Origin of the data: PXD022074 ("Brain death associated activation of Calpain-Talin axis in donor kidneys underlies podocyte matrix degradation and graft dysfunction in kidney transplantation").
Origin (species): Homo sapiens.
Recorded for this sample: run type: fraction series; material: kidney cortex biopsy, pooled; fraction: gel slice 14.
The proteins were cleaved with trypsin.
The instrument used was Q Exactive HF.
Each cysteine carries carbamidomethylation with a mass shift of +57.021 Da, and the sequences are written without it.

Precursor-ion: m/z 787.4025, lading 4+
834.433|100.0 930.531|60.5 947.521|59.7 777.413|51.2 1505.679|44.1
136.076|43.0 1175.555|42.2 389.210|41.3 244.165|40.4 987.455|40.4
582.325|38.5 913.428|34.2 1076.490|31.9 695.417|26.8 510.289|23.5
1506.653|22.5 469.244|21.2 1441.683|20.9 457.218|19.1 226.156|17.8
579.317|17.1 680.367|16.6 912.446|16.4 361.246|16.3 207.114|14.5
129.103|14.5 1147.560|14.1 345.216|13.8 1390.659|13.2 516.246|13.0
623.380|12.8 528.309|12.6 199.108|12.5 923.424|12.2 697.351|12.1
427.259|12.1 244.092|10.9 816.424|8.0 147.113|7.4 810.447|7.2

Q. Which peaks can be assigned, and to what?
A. 147.11 (y1 +K), 244.17 (y2 +P), 345.22 (y3 +T), 579.32 (y5 +YA), 680.37 (y6 +T), 777.41 (y7 +P), 389.21 (y7^2), 834.43 (y8 +G), 947.52 (y9 +L), 913.43 (b7), 457.22 (b7^2), 1076.49 (b8 +Y), 1175.56 (b9 +V), 1390.66 (b11 +SQ), 1505.68 (b12 +D), 923.42 (b15^2 +PKD), 987.46 (b16^2 +Q), 129.10 (y1-18), 226.16 (y2-18), 816.42 (y8-18), 1441.68 (b12-64), 207.11 (a2), 1147.56 (a9), 199.11 (internal-PT), 244.09 (internal-QD), 469.24 (internal-QDPK), 582.33 (internal-PKDQL), 136.08 (imm(Y))

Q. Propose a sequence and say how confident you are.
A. AYLRDFM[+15.9949]YVSQDPKDQLLLGPTYATPK
Confidence: very strong

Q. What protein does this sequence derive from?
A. Trifunctional enzyme subunit beta, mitochondrial (HADHB, P55084), residues 335 to 361.

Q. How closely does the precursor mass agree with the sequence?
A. By calculation the m/z is 787.4021, which means an error of +0.5 ppm.

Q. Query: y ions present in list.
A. y1, y2, y3, y5, y6, y7, y8 and y9.